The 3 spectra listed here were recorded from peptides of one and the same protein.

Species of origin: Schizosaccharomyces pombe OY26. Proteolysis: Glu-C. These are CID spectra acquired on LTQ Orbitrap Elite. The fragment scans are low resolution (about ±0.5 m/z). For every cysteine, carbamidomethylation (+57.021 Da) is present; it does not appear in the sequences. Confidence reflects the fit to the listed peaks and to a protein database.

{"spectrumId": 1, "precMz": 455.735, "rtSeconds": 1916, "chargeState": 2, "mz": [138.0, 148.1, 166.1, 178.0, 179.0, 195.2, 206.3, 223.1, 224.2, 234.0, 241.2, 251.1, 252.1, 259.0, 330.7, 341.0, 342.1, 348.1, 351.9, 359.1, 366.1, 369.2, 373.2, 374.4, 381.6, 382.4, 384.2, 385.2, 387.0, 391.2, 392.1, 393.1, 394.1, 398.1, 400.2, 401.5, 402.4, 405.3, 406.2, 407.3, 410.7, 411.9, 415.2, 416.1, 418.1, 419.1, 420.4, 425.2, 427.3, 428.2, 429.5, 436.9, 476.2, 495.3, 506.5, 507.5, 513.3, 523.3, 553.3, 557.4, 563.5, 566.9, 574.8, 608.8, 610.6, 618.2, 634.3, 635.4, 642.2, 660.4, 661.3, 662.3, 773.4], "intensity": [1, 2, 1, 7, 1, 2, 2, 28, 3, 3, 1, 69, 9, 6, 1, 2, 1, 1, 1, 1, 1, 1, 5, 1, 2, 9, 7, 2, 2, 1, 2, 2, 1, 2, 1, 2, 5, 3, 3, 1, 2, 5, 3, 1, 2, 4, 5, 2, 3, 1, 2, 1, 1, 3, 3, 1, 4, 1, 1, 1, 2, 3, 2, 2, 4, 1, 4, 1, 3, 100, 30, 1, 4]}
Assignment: HLPSAKEE, confident, 99%
Marked peaks: 223.1 [a2]; 251.1 [b2]; 259.0 [y2-18]; 382.4 [b7^2]; 405.3 [y3]; 506.5 [b5]; 507.5 [b5+i]; 634.3 [b6]; 635.4 [b6+i]; 642.2 [y6-18]; 660.4 [y6]; 661.3 [y6+i]; 773.4 [y7]

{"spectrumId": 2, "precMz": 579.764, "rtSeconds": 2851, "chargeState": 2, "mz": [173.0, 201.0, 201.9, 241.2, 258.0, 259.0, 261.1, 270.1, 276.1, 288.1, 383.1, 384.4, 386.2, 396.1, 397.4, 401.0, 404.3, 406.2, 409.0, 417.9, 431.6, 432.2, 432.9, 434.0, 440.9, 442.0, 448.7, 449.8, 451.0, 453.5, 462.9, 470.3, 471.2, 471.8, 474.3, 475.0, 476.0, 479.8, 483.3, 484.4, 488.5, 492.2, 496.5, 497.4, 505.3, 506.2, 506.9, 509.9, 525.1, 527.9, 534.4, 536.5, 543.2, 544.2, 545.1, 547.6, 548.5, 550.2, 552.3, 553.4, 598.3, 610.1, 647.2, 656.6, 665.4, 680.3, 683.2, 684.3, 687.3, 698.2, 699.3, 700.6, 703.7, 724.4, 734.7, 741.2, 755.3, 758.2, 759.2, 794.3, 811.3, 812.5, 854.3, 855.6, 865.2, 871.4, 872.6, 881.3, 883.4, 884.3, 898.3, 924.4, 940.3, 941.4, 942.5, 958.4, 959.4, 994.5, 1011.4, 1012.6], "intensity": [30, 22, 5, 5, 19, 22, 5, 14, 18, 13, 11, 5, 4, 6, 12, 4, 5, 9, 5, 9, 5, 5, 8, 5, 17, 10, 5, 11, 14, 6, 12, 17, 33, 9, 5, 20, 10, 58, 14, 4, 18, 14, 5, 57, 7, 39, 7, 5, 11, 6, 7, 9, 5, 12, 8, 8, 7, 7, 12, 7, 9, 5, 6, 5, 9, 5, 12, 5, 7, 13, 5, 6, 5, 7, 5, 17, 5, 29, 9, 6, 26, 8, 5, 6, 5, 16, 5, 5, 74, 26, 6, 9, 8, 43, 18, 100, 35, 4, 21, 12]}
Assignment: SISLCHGQQE, confident, 99%
Marked peaks: 173.0 [a2]; 201.0 [b2]; 258.0 [y2-18]; 270.1 [b3-18]; 276.1 [y2]; 288.1 [b3]; 383.1 [b4-18]; 386.2 [y3-18]; 479.8 [y8^2]; 506.2 [b9^2]; 543.2 [b5-18]; 598.3 [y5]; 680.3 [b6-18]; 698.2 [b6]; 699.3 [b6+i]; 741.2 [y6-17]; 755.3 [b7]; 758.2 [y6]; 759.2 [y6+i]; 854.3 [y7-17]; 871.4 [y7]; 872.6 [y7+i]; 883.4 [b8]; 884.3 [b8+i]; 940.3 [y8-18]; 941.4 [y8-17]; 942.5 [y8-17+i]; 958.4 [y8]; 959.4 [y8+i]; 1011.4 [b9]

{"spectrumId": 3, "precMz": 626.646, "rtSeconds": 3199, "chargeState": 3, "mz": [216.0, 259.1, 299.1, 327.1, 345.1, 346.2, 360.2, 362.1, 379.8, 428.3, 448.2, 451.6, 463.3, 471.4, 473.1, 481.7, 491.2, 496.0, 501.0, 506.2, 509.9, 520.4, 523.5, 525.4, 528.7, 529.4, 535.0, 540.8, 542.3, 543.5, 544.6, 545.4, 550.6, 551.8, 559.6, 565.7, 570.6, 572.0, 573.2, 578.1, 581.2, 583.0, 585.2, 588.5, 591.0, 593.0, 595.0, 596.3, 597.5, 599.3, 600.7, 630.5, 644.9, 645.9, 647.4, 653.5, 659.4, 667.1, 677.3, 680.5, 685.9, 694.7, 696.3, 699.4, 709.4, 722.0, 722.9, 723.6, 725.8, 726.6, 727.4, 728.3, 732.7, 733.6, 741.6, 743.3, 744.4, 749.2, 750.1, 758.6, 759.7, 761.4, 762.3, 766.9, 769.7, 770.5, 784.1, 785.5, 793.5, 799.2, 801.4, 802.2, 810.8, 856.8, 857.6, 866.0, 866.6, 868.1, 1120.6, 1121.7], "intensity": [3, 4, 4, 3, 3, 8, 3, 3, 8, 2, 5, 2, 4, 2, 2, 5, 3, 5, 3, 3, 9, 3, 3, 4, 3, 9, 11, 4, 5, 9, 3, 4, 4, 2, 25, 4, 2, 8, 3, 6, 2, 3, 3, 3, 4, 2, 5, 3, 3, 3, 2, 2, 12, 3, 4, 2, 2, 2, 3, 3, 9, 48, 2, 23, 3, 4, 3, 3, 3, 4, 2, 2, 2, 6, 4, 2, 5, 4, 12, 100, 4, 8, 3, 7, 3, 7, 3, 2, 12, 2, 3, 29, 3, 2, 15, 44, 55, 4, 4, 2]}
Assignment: KKDVASEPYVNGVQSQE, confident, 99%
Marked peaks: 346.2 [y3-17]; 471.4 [b4]; 491.2 [y4]; 509.9 [b9^2]; 535.0 [b15^3]; 542.3 [b5]; 559.6 [b10^2]; 644.9 [b12^2]; 647.4 [y6]; 694.7 [b13^2]; 758.6 [b14^2]; 761.4 [y7]; 762.3 [y7+i]; 802.2 [b15^2]; 866.0 [b16^2]; 1120.6 [y10]; 1121.7 [y10+i]

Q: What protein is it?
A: Putative G3BP-like protein (nxt3, O94260).

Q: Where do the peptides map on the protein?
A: SISLCHGQQE (55-64), KKDVASEPYVNGVQSQE (153-169), HLPSAKEE (170-177).

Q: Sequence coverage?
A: They cover 8% of the protein, 35 of its 434 residues.